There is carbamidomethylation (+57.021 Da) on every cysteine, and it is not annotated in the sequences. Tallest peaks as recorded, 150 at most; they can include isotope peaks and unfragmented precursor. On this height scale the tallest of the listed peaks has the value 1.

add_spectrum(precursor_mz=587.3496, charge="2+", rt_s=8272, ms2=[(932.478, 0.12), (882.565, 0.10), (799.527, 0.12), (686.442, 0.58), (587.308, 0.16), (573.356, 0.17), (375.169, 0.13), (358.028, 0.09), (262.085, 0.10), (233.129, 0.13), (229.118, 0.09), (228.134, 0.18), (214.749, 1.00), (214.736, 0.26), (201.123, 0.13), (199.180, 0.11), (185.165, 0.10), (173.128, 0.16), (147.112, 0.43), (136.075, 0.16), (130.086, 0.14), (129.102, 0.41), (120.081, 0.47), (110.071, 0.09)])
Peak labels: y1-H2O = 129.102, y1-NH3 = 130.086, y1 = 147.112, b2 = 228.134, b3 = 375.169, y5 = 573.356, y6 = 686.442, y7 = 799.527, y8-CH4SO = 882.565
Hits:
  LNM[Oxidation]ILALLEK [0.99]
Elemental formula: C53H96N12O15S; Precursor error: +0.7 ppm; Backbone bonds with an ion: 5 of 9; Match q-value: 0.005; Source protein: DNA repair protein RadA (radA, B9L6D5); Protein positions: 319-328; Residues the ladder does not order: L1-N2, A6-E9

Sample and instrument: This one is from Nautilia sp. PV-1. Experimental condition: strain: PV-1; material: cells; genome: NZ_CP026530. The digesting enzyme was trypsin. Mass spectrometer: Q Exactive HF.